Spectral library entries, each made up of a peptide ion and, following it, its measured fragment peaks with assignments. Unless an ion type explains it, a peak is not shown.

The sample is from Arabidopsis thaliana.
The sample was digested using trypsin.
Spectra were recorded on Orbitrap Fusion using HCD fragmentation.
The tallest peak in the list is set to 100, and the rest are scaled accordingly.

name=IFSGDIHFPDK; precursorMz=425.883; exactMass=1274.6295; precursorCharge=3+
110.071|22 "imm(H)", 117.065|3 "internal SG-CO", 120.080|100 "imm(F)", 129.102|12 "y1-H2O", 130.086|13 "y1-NH3"
145.060|6 "internal SG", 147.112|23 "y1", 201.123|10 "internal DI-CO", 207.113|17 "internal FS-CO", 213.087|5 "internal PD"
229.118|9 "internal DI", 233.165|30 "a2", 235.107|5 "internal FS", 251.150|6 "internal IH", 257.139|8 "internal HF-CO"
260.088|18 "internal SGD", 261.160|3 "b2", 262.140|10 "y2", 285.134|16 "internal HF", 322.164|7 "y5(2+)"
341.182|4 "y3-H2O", 359.193|38 "y3", 366.178|4 "internal DIH", 378.708|5 "y6(2+)", 398.219|6 "internal IHF"
407.155|3 "internal FSGD", 423.199|8 "internal GDIH", 436.219|3 "y7(2+)", 464.732|7 "y8(2+)", 488.251|3 "y4-H2O"
506.261|26 "y4", 508.245|9 "y9(2+)", 513.243|4 "internal DIHF", 643.322|11 "y5", 756.402|6 "y6"
928.451|9 "y8", 1015.486|8 "y9"
Estimated confidence: almost certain, 99%

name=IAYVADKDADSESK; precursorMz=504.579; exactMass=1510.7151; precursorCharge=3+
129.102|48 "y1-H2O", 136.075|94 "imm(Y)", 147.112|23 "y1", 157.133|67 "a2", 185.128|57 "b2"
207.111|27 "internal AY-CO", 216.134|14 "y2-H2O", 234.144|57 "y2", 235.108|43 "internal AY", 235.144|87 "internal YV-CO"
244.131|19 "internal DK", 263.139|27 "internal YV", 334.176|14 "internal AYV", 440.211|16 "y8(2+)", 450.222|44 "y4"
497.719|16 "y9(2+)", 533.238|63 "y10(2+)", 582.774|49 "y11(2+)", 633.320|23 "b6", 636.288|32 "y6"
664.307|47 "y12(2+)", 699.822|55 "y13(2+)", 751.312|53 "y7", 879.410|47 "y8", 994.431|39 "y9"
1065.469|100 "y10"
Estimated confidence: almost certain, 99%

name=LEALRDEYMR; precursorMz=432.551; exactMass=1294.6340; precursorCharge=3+
102.055|5 "imm(E)", 104.052|8 "imm(M)", 112.087|3 "imm(R-NH3)", 136.075|8 "imm(Y)", 157.133|9 "internal AL-CO"
158.092|6 "y1-NH3", 173.092|4 "internal EA-CO", 175.119|24 "y1", 183.075|2 "internal EA-H2O", 185.128|3 "internal AL"
201.088|3 "internal EA", 215.139|31 "a2", 243.134|9 "b2", 289.133|5 "y2-NH3", 296.162|2 "b3-H2O"
306.160|4 "y2", 341.231|2 "internal ALR", 435.201|4 "y6(2+)", 456.255|4 "internal ALRD", 469.224|10 "y3"
483.233|3 "y7-NH3(2+)", 491.743|10 "y7(2+)", 518.753|3 "y8-NH3(2+)", 527.262|100 "y8(2+)", 580.258|2 "y4-H2O"
582.777|19 "y9-H2O(2+)", 591.783|91 "y9(2+)", 598.267|14 "y4", 695.285|2 "y5-H2O", 713.293|15 "y5"
852.371|13 "y6-NH3", 965.452|4 "y7-NH3"
Estimated confidence: almost certain, 99%